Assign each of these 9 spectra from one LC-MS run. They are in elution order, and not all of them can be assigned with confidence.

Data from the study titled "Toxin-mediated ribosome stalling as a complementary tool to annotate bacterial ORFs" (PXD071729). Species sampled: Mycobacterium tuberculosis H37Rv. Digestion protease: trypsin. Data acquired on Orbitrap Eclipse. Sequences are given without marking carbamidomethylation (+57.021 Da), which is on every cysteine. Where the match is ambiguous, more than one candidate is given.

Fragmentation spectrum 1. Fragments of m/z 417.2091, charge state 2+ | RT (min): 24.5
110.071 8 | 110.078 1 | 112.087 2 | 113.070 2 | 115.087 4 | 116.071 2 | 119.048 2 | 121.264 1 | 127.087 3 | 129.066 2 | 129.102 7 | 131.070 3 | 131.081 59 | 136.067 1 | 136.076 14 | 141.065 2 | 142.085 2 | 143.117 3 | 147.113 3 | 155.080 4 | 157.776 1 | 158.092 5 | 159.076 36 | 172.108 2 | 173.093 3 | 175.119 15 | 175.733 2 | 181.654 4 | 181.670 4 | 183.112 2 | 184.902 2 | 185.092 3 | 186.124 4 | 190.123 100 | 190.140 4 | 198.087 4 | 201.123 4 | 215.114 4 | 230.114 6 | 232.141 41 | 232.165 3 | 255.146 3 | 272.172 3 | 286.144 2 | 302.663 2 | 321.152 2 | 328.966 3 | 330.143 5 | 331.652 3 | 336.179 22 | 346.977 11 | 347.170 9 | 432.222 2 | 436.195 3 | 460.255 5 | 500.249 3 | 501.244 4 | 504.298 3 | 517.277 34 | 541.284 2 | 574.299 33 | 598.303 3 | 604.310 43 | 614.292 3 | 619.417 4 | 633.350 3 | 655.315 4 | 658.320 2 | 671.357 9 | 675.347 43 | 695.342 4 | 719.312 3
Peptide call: SAASGLDGR
P(correct): 99%
Not ruled out: none
From protein: Conserved protein (Rv2172c, O53506)
Ion assignments: 131.081 a2+; 675.347 y7+; 604.310 y6+; 232.141 y2+; 159.076 b2+; 517.277 y5+; 175.119 y1+; 347.170 y3+; 230.114 b3+; 158.092 y1-NH3+; 460.255 y4+; 330.143 y3-NH3+; 215.114 y2-NH3+; 500.249 y5-NH3+; 112.087 immonium R-NH3; 658.320 y7-NH3+; 286.144 internal-GLD; 141.065 b2-H2O+

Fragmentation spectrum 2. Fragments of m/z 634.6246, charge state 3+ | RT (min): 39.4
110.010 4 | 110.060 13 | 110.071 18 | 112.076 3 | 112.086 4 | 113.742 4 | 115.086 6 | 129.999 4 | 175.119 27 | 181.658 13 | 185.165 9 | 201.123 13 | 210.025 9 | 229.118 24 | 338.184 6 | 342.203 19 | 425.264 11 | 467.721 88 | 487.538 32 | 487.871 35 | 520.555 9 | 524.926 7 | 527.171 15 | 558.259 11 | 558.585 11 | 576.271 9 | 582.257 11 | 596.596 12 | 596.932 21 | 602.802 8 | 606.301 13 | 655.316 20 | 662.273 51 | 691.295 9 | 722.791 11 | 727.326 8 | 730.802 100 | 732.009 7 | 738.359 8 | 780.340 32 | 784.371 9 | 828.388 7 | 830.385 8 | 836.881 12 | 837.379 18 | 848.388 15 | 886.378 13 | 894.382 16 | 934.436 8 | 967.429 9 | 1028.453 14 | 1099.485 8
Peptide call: IDLVHCNDSRDEAGSGR isolated at M+1
P(correct): 99%
Not ruled out: none
From protein: Probable endonuclease 4 (end, P9WQ13)
Ion assignments: 730.802 y13++; 467.721 y9++; 662.273 y12++; 780.340 y14++; 175.119 y1+; 229.118 b2+; 596.932 y16+++ isotope; 342.203 b3+; 110.071 immonium H; 837.379 y15++ isotope; 894.382 y16++; 527.171 internal-HCND; 201.123 a2+; 596.596 y16+++; 836.881 y15++; 558.259 y6-H2O+; 582.257 y11++; 520.555 y14+++; 576.271 y6+; 691.295 y7+; 967.429 b8+; 934.436 y9+; 738.359 b6+; 830.385 y8-NH3+; 112.086 immonium R-NH3

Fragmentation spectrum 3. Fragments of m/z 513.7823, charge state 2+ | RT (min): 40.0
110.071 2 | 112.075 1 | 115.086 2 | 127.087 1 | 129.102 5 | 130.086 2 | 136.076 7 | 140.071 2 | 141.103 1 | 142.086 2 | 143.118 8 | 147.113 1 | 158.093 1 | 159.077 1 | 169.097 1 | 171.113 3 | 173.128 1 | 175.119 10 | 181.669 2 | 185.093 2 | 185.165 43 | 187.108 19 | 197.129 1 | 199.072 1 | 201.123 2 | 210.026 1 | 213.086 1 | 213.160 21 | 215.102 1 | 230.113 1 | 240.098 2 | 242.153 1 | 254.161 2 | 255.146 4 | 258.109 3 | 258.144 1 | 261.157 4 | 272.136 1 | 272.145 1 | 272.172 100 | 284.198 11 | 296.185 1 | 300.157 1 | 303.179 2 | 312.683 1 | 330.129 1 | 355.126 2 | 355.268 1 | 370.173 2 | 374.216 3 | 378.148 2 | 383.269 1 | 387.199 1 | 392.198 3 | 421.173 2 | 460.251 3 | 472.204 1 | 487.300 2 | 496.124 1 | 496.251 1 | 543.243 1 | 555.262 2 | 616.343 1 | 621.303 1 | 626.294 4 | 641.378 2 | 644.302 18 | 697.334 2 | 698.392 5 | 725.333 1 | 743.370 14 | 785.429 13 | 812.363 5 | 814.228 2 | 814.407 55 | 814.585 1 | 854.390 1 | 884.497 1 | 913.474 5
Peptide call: LVAVEQDPR
P(correct): 99%
Not ruled out: none
From protein: Ketol-acid reductoisomerase (NADP(+)) (ilvC, P9WKJ7)
Ion assignments: 272.172 y2+; 814.407 y7+; 185.165 a2+; 213.160 b2+; 644.302 y5+; 743.370 y6+; 284.198 b3+; 175.119 y1+; 143.118 internal-VA-CO; 913.474 y8+; 626.294 y5-H2O+; 255.146 y2-NH3+; 171.113 internal-VA; 258.109 internal-EQ; 370.173 y3-NH3+; 240.098 internal-EQ-H2O; 254.161 y2-H2O+; 185.093 internal-DP-CO; 158.093 y1-NH3+; 355.268 a4+; 472.204 internal-VEQD; 300.157 internal-AVE; 213.086 internal-DP; 230.113 internal-EQ-CO; 383.269 b4+; 387.199 y3+

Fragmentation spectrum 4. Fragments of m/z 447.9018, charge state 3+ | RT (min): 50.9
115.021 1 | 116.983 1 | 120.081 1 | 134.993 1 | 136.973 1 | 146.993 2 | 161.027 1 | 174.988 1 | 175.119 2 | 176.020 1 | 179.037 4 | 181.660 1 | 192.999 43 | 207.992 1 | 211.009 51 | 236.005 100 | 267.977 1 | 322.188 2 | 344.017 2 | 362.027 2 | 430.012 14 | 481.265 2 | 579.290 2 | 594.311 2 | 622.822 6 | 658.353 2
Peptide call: PGPEFRPSEVAR
P(correct): 90%
Not ruled out: none
From protein: Conserved protein (Rv3013, O53260)
Ion assignments: 622.822 y11++; 175.119 y1+; 594.311 y10++; 481.265 y8++; 658.353 y6+; 120.081 immonium F

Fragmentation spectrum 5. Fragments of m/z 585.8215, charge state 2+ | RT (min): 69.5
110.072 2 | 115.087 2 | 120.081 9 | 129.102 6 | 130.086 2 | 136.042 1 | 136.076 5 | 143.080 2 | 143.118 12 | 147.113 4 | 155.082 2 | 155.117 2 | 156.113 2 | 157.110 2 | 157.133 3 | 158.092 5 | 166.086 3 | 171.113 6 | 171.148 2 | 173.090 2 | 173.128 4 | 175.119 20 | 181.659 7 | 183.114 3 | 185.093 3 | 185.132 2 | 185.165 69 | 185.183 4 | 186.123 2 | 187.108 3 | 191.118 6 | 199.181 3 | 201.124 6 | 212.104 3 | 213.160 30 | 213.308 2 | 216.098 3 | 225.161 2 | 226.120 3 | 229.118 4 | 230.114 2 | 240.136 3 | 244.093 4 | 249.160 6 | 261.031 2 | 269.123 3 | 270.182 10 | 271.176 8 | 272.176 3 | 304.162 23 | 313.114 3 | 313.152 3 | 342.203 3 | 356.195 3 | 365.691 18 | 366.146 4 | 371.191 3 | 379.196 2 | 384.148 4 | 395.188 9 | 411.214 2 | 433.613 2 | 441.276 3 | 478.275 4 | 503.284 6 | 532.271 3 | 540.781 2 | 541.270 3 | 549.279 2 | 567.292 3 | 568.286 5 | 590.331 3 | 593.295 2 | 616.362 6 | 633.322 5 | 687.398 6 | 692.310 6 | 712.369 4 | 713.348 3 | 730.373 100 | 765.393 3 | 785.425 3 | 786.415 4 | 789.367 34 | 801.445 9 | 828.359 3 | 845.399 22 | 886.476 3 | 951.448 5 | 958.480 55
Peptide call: VILDPTLDER
P(correct): 99%
Not ruled out: none
From protein: Small ribosomal subunit protein bS6 (rpsF, P9WH31)
Ion assignments: 730.373 y6+; 185.165 a2+; 958.480 y8+; 213.160 b2+; 304.162 y2+; 845.399 y7+; 175.119 y1+; 365.691 y6++; 201.124 internal-LD-CO; 158.092 y1-NH3+; 633.322 y5+; 712.369 y6-H2O+; 229.118 internal-LD; 713.348 y6-NH3+; 342.203 internal-ILD; 532.271 y4+; 157.110 y1-H2O+

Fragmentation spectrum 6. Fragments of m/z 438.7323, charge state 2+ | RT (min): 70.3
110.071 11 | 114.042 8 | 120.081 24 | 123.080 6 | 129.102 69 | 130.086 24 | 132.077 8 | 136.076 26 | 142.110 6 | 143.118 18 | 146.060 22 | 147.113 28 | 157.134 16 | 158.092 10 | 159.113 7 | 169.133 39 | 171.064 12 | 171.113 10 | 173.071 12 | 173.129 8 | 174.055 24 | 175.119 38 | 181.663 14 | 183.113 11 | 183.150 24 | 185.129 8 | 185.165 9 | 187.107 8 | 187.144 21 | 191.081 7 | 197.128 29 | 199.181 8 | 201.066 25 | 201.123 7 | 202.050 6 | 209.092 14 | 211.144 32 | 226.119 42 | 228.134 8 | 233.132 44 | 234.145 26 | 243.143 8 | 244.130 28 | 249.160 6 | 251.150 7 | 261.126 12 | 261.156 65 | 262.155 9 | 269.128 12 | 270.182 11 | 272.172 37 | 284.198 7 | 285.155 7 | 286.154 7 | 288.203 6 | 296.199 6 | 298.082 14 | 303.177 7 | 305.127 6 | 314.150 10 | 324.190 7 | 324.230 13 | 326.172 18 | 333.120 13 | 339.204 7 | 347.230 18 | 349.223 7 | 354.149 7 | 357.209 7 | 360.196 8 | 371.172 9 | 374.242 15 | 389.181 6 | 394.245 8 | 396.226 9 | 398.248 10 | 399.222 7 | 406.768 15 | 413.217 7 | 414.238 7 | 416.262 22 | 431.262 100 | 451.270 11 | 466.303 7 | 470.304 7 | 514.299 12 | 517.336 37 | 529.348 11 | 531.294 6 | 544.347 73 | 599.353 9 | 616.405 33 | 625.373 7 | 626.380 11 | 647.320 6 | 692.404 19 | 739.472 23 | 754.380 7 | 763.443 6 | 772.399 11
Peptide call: NW[Dioxidation]LGLNK
P(correct): 90%
Not ruled out: none
From protein: Malate synthase G (glcB, P9WK17)
Ion assignments: 431.262 y4+; 544.347 y5+; 129.102 y1-H2O+; 261.156 y2+; 147.113 y1+; 244.130 y2-NH3+; 130.086 y1-NH3+; 374.242 y3+; 333.120 b2+; 285.155 internal-GLN; 284.198 internal-LGL; 414.238 y4-NH3+; 389.181 internal-W[Dioxidation]LG; 305.127 a2+

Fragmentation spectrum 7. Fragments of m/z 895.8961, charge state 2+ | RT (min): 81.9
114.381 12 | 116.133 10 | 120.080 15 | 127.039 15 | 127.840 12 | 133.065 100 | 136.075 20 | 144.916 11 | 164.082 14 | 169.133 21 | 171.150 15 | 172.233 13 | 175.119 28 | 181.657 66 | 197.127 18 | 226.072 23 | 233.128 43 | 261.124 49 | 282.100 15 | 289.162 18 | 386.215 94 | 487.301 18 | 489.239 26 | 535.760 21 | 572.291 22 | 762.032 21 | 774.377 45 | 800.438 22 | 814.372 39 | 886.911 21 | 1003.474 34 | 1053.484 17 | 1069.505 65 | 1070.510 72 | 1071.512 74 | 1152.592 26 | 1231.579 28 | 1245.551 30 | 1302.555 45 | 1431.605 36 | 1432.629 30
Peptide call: YPVEGGGNQDW[Oxidation]WPNR
P(correct): 70%
Not ruled out: anything else, 30%
Ion assignments: 386.215 y3+; 261.124 b2+; 774.377 y5+; 1302.555 y11+; 233.128 a2+; 814.372 y14++; 1431.605 y12+; 1245.551 y10+; 175.119 y1+; 489.239 b4+; 572.291 y4+; 136.075 immonium Y; 289.162 y2+

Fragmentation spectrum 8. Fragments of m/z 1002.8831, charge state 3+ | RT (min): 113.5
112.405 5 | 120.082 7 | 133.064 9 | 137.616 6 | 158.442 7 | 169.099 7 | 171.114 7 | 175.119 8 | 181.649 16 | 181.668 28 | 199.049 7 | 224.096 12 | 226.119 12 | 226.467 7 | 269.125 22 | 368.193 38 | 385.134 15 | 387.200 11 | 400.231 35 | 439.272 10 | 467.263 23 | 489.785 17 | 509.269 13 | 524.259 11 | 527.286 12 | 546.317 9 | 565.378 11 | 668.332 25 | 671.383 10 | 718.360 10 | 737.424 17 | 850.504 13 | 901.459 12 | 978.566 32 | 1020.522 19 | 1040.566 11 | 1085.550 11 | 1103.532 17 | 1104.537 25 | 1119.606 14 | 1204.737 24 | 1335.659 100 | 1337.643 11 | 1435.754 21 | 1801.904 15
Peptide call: TPVTGAPIIAGLIPGNVVPEEILTEHPDR isolated at M+1
P(correct): 90%
Not ruled out: none
From protein: Possible oxidoreductase (Rv0197, L0T2Z1)
Ion assignments: 1335.659 y11+; 368.193 internal-PGNV; 978.566 b11+; 668.332 y11++; 1204.737 b13+; 467.263 internal-PGNVV; 269.125 internal-PGN; 737.424 b8+; 1801.904 y16+; 509.269 b6-H2O+; 850.504 b9+; 901.459 y16++; 527.286 b6+; 226.119 internal-GAP; 524.259 y4+; 387.200 y3+; 175.119 y1+; 171.114 a2+

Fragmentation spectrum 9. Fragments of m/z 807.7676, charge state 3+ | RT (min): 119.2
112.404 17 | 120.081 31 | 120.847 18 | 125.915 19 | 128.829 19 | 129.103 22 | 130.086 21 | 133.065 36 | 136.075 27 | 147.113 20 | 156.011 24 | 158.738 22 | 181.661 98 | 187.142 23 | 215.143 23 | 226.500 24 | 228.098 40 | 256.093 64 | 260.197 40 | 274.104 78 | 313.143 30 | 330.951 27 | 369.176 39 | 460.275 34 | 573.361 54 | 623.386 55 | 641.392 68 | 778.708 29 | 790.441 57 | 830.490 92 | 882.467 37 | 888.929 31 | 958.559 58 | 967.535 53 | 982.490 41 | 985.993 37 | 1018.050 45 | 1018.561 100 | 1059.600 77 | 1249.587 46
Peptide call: DGTITGLAVEAGAAITQGTVLAEIK + a sodium ion in place of a proton (+21.982 Da) (site open)
P(correct): 90%
Not ruled out: none
From protein: Biotin-dependent acyl-coenzyme A carboxylase alpha3 subunit (accA3, P96890)
Ion assignments: 1018.561 y21++ isotope; 830.490 y8+; 274.104 b3+; 1059.600 y10+; 256.093 b3-H2O+; 958.559 y9+; 573.361 y5+; 967.535 y20++; 1249.587 b14+; 1018.050 y21++; 260.197 y2+; 369.176 b4-H2O+; 882.467 y18++; 460.275 y4+; 129.103 y1-H2O+; 130.086 y1-NH3+; 147.113 y1+